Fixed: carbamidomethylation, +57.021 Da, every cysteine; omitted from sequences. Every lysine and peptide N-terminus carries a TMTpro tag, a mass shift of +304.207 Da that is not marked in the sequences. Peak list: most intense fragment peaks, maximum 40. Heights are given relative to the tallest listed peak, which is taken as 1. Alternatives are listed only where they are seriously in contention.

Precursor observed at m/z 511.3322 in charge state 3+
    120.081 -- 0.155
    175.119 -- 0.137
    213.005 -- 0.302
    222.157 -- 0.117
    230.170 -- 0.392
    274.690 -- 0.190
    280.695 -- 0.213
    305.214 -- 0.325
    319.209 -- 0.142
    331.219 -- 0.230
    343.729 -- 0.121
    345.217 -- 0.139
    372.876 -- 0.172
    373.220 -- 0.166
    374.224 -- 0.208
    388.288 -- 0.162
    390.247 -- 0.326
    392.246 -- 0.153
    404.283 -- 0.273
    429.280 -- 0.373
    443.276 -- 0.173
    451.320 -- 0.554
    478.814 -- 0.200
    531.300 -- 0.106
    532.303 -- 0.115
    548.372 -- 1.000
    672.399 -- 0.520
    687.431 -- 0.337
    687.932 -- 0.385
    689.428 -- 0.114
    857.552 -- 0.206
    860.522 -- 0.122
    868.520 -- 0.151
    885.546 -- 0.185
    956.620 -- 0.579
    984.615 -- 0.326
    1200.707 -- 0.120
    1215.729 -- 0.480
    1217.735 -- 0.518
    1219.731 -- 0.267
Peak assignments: 451.320: y1 +K | 548.372: y2 +P | 274.690: y2++ | 404.283: b1 +V | 280.695: b2++ +R | 689.428: b3 +E | 345.217: b3++ | 885.546: b5 +PV | 443.276: b5++ | 984.615: b6 +V | 672.399: b3-NH3 | 868.520: b5-NH3 | 857.552: a5 | 956.620: a6 | 305.214: whole tag
Interpretation: VREPVVPK
Confidence in the match: 0.99
Alternative assignments: none close
Chemical formula: C58[13C]14H124N14[15N]4O17; Bonds covered: 6 of 7; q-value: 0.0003; From protein: von Willebrand factor A domain-containing protein 5A (Vwa5al1, D4A1U8); Residues: 128-135; Protein's organism: Rattus norvegicus; Precursor neutral mass: 1530.975 Da; Order not fixed by the main ion series: P4-V5

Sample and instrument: This one is from Rattus norvegicus. The sample: material: whole brain. Digested with trypsin. Peptides were fragmented with HCD and the spectra were recorded on Orbitrap Fusion.